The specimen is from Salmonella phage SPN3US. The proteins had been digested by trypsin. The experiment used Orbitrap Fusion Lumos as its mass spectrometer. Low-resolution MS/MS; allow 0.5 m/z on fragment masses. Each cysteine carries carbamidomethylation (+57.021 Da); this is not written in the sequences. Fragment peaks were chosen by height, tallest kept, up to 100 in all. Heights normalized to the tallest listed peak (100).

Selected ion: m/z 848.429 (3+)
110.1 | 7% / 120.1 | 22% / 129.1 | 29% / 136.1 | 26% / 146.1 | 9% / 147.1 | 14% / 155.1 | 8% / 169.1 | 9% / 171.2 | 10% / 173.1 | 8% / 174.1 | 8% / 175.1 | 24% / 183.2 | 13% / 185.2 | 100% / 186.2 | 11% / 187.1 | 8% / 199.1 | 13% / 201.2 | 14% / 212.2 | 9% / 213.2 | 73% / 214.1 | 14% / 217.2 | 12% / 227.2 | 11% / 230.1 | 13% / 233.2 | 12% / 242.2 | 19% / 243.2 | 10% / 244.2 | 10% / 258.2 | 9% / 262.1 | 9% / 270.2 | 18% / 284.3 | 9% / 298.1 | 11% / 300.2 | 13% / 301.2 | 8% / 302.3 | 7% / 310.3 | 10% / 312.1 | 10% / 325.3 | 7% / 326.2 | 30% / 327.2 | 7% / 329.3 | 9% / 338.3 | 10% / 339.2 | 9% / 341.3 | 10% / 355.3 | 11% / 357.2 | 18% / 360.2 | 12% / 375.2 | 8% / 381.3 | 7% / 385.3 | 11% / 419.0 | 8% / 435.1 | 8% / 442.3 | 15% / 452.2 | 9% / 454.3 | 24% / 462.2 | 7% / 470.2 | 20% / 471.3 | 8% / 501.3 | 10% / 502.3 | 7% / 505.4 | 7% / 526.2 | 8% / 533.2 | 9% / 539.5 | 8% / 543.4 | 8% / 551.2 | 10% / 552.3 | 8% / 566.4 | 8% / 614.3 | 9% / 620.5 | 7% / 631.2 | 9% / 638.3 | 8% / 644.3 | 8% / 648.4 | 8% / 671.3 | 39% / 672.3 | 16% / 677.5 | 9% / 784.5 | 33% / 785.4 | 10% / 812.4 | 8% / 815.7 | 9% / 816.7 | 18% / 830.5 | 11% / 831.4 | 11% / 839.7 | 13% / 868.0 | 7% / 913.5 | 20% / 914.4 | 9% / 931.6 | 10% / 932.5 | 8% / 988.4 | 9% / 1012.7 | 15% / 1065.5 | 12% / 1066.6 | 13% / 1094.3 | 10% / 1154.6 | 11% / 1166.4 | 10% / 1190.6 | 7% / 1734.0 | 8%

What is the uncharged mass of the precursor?
Using (m/z − 1.00728) × 3, the mass is 2542.265 Da.

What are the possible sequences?
IVGSPDLKPETSESW[Trp->Kynurenin]ELGLYYR
How sure: 0.85

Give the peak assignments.
Y immonium at 136.1, y1 at 175.1, a2 at 185.2, b2 at 213.2, a3 at 242.2, b3 at 270.2, a4 at 329.3, y2 at 338.3, b4 at 357.2, b5 at 454.3, y3 at 501.3, b6-H2O at 551.2, y4 at 614.3, y5 at 671.3, y5 13C at 672.3, b13++ at 677.5, y6 at 784.5, y6 13C at 785.4, y7 at 913.5, y7 13C at 914.4, y15++ at 931.6, y16++ at 988.4, y18++ at 1094.3, y20++ at 1166.4, y9 at 1190.6, y14 at 1734.0

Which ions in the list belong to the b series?
b2, b3, b4, b5 and b13.

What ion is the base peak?
The annotation at m/z 185.2 is a2, which stands for the first 2 residues (IV), charge 1+, minus CO.

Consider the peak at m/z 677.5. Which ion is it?
m/z 677.5 is b13++: the first 13 residues (IVGSPDLKPETSE), charge 2+.